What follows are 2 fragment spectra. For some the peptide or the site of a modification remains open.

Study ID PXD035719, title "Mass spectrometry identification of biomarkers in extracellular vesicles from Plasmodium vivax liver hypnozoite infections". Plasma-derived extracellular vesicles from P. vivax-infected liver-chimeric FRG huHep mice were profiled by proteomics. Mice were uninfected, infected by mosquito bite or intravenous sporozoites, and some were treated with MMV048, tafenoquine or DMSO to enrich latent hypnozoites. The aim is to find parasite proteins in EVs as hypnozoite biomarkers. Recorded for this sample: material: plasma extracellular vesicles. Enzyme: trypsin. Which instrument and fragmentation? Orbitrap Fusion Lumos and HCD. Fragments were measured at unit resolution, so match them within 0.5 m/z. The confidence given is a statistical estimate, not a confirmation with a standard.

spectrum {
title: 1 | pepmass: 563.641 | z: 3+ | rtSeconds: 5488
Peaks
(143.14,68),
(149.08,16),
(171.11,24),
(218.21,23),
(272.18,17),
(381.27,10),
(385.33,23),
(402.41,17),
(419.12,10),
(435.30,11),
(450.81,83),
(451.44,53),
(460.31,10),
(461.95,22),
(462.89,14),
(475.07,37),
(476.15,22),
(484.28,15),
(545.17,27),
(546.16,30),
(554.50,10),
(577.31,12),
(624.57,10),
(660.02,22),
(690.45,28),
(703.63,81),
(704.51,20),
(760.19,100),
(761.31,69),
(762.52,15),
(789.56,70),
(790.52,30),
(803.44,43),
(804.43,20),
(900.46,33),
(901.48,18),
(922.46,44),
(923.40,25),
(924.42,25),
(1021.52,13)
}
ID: not identified

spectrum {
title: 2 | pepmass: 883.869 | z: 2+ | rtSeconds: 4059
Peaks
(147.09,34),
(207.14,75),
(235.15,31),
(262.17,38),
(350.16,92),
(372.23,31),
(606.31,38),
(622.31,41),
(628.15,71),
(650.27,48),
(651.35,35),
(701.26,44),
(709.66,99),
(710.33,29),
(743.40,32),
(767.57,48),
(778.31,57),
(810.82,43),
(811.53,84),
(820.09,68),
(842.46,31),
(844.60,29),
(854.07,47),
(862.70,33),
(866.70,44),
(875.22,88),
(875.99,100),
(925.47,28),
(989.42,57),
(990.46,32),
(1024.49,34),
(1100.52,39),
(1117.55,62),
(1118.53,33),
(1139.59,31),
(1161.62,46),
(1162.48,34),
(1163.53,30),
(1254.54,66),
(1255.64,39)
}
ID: SFDYHQFVDETNDK with a sodium ion in place of a proton (+21.982 Da); the site is not settled
Probability correct: 90%
Assigned peaks:
y1	147.09
y2	262.17
y6	743.40
y7	842.46
y8	989.42
y9	1117.55
y10	1254.54
b2	235.15
b3	350.16
b5	650.27
b6	778.31
b7	925.47
b8	1024.49
b9	1139.59
b13^2+	810.82
a2	207.14
a5	622.31
y5 or y10^2+	628.15
precursor-H2O^2+	875.22
y8 M+1	990.46
y9 M+1	1118.53
y10 M+1	1255.64